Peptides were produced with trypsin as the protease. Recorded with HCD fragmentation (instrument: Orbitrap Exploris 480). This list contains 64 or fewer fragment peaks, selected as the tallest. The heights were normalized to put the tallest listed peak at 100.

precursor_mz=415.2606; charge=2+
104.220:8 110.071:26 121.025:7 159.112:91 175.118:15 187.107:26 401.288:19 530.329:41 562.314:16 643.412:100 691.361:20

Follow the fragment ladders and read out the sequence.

At charge 2+, a precursor m/z of 415.2606 gives a neutral mass of 828.507 Da.

For the y series, read from the C-terminus and start from water plus a proton (19.018):
y1 175.118: +156.100 = R
y3 401.288: +226.170 = possibly L/I + L/I
y4 530.329: +129.041 = E
y5 643.412: +113.083 = L/I
From the final y ion to the full peptide (MH+): 186.10 = a mass that would fit S + V

That gives <186.10>LE<226.170>R; these steps do not settle the rest. Mass does not tell L from I, so L stands for either.

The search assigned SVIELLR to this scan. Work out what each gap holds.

186.10 = SV (calculated 186.100)
226.170 = LL (calculated 226.168)
Total: 828.507 Da calculated, 828.507 Da from the precursor.

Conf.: very high
Annotation:
y1: 175.118
y3: 401.288
y4: 530.329
y5: 643.412
b2: 187.107
a2: 159.112